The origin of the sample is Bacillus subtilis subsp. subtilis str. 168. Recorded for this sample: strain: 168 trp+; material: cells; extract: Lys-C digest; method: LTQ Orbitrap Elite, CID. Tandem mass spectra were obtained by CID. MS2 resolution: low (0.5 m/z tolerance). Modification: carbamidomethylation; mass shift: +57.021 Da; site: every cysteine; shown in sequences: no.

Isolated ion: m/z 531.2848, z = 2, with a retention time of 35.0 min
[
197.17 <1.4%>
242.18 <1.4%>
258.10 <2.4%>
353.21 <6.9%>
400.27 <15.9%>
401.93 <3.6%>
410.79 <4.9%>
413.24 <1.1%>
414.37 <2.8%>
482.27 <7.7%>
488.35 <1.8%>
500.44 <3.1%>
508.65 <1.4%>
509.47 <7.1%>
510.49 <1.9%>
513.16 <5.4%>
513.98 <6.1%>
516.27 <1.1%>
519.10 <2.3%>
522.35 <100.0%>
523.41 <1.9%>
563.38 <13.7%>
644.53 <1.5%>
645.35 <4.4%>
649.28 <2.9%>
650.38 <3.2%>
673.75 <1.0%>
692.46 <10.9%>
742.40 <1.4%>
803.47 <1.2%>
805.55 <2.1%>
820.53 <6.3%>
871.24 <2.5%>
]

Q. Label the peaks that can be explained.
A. [(353.21, "b3-NH3"), (400.27, "y4"), (410.79, "y7 2+"), (482.27, "b4-NH3"), (522.35, "precursor-H2O 2+"), (563.38, "y5"), (645.35, "b5-NH3"), (692.46, "y6"), (820.53, "y7")]

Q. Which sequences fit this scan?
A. QLQEYPGVK
Chance of being right: 99%

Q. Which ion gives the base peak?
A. m/z 522.35 = precursor-H2O 2+; the whole peptide after loss of water.

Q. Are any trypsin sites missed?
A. None were missed.

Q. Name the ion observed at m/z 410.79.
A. The identity of the m/z 410.79 peak is y7 2+: the last 7 residues (QEYPGVK), charge 2+.